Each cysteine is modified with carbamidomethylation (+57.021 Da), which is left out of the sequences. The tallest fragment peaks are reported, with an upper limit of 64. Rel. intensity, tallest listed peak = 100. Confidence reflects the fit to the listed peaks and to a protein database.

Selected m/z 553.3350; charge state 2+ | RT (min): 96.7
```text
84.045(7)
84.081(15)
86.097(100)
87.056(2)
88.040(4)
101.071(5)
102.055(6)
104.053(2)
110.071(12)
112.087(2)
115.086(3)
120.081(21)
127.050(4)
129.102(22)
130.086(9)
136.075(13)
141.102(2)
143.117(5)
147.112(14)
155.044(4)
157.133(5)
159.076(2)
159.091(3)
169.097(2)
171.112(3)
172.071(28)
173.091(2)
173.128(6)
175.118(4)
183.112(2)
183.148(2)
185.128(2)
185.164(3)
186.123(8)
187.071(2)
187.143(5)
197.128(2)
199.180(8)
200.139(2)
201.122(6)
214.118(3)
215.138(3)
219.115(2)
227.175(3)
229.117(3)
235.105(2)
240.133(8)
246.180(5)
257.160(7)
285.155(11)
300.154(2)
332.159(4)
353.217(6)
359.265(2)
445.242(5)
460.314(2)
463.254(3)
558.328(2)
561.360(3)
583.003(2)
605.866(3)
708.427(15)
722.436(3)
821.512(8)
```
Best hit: GNIIFTTIVK
ID confidence: confident
Modifications: none
Chemical formula: C52H88N12O14
Precursor error: +1.0 ppm
Bonds covered: 8 of 9
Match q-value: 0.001
Neutral mass: 1104.655 Da
Residues the ladder does not order: G1-N2
Peak annotations:
84.081 → imm(K-NH3)
86.097 → imm(L/I)
87.056 → imm(N)
120.081 → imm(F)
129.102 → y1-H2O
130.086 → y1-NH3
147.112 → y1
155.044 → b2-NH3
172.071 → b2
187.143 → internal TI-CO
197.128 → internal TI-H2O
199.180 → internal II-CO
215.138 → internal TI
227.175 → internal II
246.180 → y2
257.160 → a3
285.155 → b3
359.265 → y3
460.314 → y4
463.254 → internal IFTT
561.360 → y5
708.427 → y6
821.512 → y7

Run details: Proteins were proteolysed with trypsin. MS2 spectra: HCD, acquired on Q Exactive Plus.